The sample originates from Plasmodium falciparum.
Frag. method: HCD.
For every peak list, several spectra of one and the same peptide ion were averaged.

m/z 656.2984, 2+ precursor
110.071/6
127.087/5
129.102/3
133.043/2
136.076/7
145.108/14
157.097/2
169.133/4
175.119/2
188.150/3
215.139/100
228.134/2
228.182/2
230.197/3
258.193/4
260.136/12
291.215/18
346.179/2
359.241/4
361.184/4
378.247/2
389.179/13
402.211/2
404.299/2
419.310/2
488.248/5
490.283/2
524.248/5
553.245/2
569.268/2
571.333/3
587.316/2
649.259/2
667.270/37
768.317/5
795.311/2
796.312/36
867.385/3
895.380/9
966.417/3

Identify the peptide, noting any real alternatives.
- (itraq4)-DEYDEVAMPV, 0.99

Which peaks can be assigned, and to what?
136.076 [Imm-Y], 145.108 [tag ion], 215.139 [y2], 260.136 [b1], 346.179 [y3], 361.184 [a2], 389.179 [b2], 524.248 [a3], 649.259 [b4-H2O], 667.270 [b4], 768.317 [a5], 796.312 [b5], 867.385 [a6], 895.380 [b6], 966.417 [b7]

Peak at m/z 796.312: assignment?
Peak m/z 796.312 -> b5: the first 5 residues (DEYDE), charge 1+.

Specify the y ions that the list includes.
y2 and y3.